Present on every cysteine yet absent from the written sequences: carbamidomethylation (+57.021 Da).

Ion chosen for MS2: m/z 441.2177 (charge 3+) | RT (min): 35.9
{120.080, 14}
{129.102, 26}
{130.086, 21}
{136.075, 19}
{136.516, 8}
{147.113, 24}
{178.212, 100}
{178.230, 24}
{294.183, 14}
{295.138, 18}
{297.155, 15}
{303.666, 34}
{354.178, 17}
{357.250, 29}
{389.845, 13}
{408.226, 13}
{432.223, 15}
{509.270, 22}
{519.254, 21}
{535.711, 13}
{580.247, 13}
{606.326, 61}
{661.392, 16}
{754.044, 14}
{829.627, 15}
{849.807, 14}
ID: QK(+114.04)DTEPTNFK [near certain]
Monoisotopic mass: 1320.6310 Da; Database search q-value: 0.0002; From protein: Condensin complex subunit 2 (NCAPH, Q15003); Protein positions: 143-152; Species: Homo sapiens; Observed mass: 1320.631 Da; Order taken from the database: Q1-E5
Ion assignments:
- 120.080: Imm-F
- 129.102: y1-H2O
- 130.086: y1-NH3
- 147.113: y1
- 294.183: y2
- 303.666: y5^2+
- 354.178: b2-NH3
- 408.226: y3
- 509.270: y4
- 606.326: y5

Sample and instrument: Sample from Homo sapiens. Recorded for this sample: strain: HEK293T; material: cells; genotype: mysterin ATPase mutant (K2426A/K2775A) overexpression; extract: K-ε-GG ubiquitin remnant peptide enrichment. Protein cleavage by trypsin. Fragment spectra were generated by HCD and measured on Orbitrap Fusion Lumos.